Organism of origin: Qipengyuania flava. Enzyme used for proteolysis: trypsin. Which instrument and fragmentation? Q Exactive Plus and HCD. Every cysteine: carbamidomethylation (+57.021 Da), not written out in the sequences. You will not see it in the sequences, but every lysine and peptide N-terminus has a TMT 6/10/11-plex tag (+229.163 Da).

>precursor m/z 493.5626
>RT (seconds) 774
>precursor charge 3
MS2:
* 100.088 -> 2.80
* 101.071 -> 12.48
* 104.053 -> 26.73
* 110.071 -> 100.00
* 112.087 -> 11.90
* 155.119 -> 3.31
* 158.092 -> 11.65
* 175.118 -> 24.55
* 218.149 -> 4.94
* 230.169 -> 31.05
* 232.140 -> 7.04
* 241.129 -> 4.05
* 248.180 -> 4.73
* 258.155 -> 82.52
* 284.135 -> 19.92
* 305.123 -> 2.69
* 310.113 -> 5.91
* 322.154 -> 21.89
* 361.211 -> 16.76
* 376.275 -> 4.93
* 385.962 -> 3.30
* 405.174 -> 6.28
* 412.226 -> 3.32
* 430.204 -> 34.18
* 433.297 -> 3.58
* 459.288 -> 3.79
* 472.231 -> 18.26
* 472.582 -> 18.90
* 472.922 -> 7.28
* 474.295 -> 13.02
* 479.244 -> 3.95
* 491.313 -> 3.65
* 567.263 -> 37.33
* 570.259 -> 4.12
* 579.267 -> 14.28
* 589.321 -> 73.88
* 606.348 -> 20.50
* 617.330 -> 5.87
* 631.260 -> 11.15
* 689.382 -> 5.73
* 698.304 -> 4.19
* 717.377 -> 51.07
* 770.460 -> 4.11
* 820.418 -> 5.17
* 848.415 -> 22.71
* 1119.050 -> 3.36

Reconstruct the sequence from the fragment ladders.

From precursor m/z 493.5626 and charge 3+, the neutral mass comes to 1477.666 Da.

Start at 19.018 (water plus a proton) and follow the y series from the C-terminus:
y1 175.118: +156.100 = R
y2 322.154: +147.036 = M(+15.99)
y ion 631.260: +309.106 = a gap, not read here
The gap from the last y ion to the whole peptide (MH+) is 847.41, which corresponds to a gap, not read here

b ladder, read from the N-terminal end, beginning with a proton (1.007):
b1 361.211: +360.204 = M with the terminal +229.16
b2 474.295: +113.084 = L/I
b3 589.321: +115.026 = D
b4 717.377: +128.056 = Q
b5 848.415: +131.038 = M

That gives MLDQM<309.106>M(ox)R; these steps do not settle the rest. Mass does not tell L from I, so L stands for either.

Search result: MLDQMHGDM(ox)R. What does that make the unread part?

HGD weighs 309.107, for the gap of 309.106.
Peptide mass: 1477.668 Da (calculated).

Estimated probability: 99%
What each peak is:
ion	m/z
Q immonium	101.071
M immonium	104.053
H immonium	110.071
R-NH3 immonium	112.087
y1-NH3	158.092
y1	175.118
whole tag	230.169
y2-CH4SO	258.155
y2-NH3	305.123
internal-HGD	310.113
y2	322.154
b1	361.211
y4-CH4SO	430.204
prec-CH4SO³⁺	472.231
b2	474.295
y5-CH4SO	567.263
b8-H2O²⁺	570.259
b8²⁺	579.267
b3	589.321
y5	631.260
a4	689.382
y6-CH4SO	698.304
b4	717.377
b5	848.415